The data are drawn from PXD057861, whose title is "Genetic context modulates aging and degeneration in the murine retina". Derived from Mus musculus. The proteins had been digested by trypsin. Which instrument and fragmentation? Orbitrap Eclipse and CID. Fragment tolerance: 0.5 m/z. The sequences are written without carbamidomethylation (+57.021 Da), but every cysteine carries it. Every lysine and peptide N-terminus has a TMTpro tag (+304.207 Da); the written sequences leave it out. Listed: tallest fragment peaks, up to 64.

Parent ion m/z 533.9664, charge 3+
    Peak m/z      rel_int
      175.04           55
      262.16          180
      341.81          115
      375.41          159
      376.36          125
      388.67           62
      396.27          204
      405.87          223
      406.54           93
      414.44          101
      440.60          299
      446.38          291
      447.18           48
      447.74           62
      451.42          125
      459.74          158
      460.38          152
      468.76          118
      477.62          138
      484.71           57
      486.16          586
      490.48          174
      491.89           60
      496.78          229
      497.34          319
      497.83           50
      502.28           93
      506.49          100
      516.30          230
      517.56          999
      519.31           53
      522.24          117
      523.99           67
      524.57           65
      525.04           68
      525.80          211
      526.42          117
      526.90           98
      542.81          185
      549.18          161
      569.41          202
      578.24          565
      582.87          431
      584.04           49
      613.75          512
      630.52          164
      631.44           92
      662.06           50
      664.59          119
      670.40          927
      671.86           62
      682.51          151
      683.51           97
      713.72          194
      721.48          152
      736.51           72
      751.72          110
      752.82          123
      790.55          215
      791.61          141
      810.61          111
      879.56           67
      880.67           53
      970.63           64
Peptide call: TYIQCIAAISR [99%]
Calculated monoisotopic mass: 1598.8775 Da; Share of listed intensity explained: 44%; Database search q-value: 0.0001; Protein's organism: Mus musculus; Order not shown by the fragments: T1-Y2
Interpreted peaks:
* 262.16 = y2
* 375.41 = y3
* 446.38 = y4
* 517.56 = y5
* 630.52 = y6
* 790.55 = y7
* 459.74 = y8²⁺
* 516.30 = y9²⁺
* 569.41 = b2
* 682.51 = b3
* 810.61 = b4
* 970.63 = b5
* 486.16 = b5²⁺
* 578.24 = b7²⁺
* 613.75 = b8²⁺
* 713.72 = b10²⁺
* 664.59 = b3-H2O
* 791.61 = y7+i